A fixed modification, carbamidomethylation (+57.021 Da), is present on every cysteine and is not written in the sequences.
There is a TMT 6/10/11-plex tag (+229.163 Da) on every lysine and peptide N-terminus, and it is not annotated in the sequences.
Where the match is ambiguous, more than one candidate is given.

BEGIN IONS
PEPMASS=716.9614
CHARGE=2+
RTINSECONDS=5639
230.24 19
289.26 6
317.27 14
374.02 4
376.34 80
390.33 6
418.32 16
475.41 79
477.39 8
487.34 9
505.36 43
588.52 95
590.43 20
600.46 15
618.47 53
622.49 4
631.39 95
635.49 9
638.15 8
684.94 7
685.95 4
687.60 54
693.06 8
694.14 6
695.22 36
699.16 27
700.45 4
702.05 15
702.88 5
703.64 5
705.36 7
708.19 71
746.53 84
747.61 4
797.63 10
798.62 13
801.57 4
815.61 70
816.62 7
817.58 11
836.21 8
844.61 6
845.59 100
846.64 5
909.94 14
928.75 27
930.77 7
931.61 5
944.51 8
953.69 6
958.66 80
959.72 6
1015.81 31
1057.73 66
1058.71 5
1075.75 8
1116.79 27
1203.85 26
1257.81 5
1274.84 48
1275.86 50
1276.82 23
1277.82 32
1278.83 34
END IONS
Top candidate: STSIQVIVK
Reliability: 99%
Backbone bonds with an ion: 8 of 8; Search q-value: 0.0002; Protein match: DNA mismatch repair protein Mlh1 (MLH1, P40692); Location: 44-52; Species: Homo sapiens; Precursor neutral mass: 1431.908 Da
Fragment ions: 845.59 -> b6 | 588.52 -> y3 | 746.53 -> b5 | 958.66 -> b7 | 376.34 -> y1 | 475.41 -> y2 | 708.19 -> p-H2O++ | 815.61 -> y5 | 1057.73 -> b8 | 687.60 -> y4 | 618.47 -> b4 | 505.36 -> b3 | 1015.81 -> y7 | 1116.79 -> y8 | 928.75 -> y6 | 590.43 -> a4 | 418.32 -> b2 | 600.46 -> b4-H2O | 317.27 -> b1 | 798.62 -> y5-NH3 | 817.58 -> a6 | 797.63 -> y5-H2O | 487.34 -> b3-H2O | 477.39 -> a3 | 816.62 -> y5 13C | 390.33 -> a2 | 959.72 -> b7 13C | 289.26 -> a1 | 846.64 -> b6 13C | 1058.71 -> b8 13C | 747.61 -> b5 13C

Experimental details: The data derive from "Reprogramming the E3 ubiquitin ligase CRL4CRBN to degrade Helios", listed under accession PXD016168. The material is from Homo sapiens. The sample: run type: fraction series; strain: Jurkat; material: cells; health: T-cell acute lymphoblastic leukemia cell line; time: 4 hours; tmt channels: vehicle (DMSO) x3, ALV1 1 µM, ALV2 1 µM; fraction: 22. The protease used was trypsin. Spectra were recorded on Orbitrap Fusion Lumos using CID fragmentation. Fragment m/z values are accurate only to about 0.5.